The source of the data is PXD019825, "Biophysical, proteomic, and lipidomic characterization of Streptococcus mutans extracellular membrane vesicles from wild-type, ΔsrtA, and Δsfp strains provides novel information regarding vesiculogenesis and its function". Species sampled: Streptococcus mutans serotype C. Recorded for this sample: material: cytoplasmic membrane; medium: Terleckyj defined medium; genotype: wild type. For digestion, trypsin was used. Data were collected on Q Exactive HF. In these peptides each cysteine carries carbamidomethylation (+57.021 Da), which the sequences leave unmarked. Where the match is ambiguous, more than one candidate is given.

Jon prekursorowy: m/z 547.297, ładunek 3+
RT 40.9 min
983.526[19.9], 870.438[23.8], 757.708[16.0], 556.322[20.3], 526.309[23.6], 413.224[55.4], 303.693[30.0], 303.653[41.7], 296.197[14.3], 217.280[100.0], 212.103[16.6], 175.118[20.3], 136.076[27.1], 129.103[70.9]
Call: QTVAEKLDQTLHTR [fairly confident]
Modified residues: none | Elemental formula: C69H118N22O24 | Explained intensity: 33% | Bond coverage: 5 of 13 | From protein: DNA recombination protein RmuC (rmuC, A0AAX1K0M4) | Residues: 124-137 | Organism: Streptococcus mutans | Neutral mass: 1638.869 Da | Order taken from the database: Q1-K6, D8-T10, H12-T13
Peak labels: 175.12 -> y1; 413.22 -> y3; 526.31 -> y4; 870.44 -> y7; 983.53 -> y8; 212.10 -> b2-H2O